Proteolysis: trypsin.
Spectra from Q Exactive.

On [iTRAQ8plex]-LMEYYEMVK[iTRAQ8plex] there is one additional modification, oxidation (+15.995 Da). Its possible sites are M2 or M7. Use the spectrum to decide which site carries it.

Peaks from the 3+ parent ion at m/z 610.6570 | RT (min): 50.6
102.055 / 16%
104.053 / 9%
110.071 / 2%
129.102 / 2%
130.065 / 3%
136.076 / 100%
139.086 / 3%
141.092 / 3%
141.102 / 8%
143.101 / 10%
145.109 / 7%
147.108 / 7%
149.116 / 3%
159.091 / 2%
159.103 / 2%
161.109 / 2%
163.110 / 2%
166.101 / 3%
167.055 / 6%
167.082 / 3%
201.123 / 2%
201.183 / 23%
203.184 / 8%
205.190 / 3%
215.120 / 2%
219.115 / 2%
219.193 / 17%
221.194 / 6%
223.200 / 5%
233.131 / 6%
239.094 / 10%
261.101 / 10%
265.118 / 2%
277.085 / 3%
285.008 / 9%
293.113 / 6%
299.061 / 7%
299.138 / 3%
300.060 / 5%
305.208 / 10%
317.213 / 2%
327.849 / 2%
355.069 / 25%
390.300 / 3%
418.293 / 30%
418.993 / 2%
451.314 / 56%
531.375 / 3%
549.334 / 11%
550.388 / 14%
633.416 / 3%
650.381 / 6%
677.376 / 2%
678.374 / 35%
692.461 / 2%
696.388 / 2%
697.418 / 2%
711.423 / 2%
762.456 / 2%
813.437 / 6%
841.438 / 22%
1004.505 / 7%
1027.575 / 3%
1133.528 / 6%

M7 fits b2 at 549.334, b3 at 678.374 and b4 at 841.438; the alternative, M2, fails to. The modification is on M7: [iTRAQ8plex]-LMEYYEM[Oxidation]VK[iTRAQ8plex].

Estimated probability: 99%
Fragment annotation: {"102.055": "imm(E)", "104.053": "imm(M)", "136.076": "imm(Y)", "265.118": "internal EY-28", "277.085": "internal EM[Oxidation]", "293.113": "internal EY", "305.208": "tag ion", "390.300": "a1", "418.293": "b1", "451.314": "y1", "549.334": "b2", "550.388": "y2", "633.416": "y3-64", "650.381": "a3", "678.374": "b3", "697.418": "y3", "841.438": "b4", "1004.505": "b5", "1133.528": "b6"}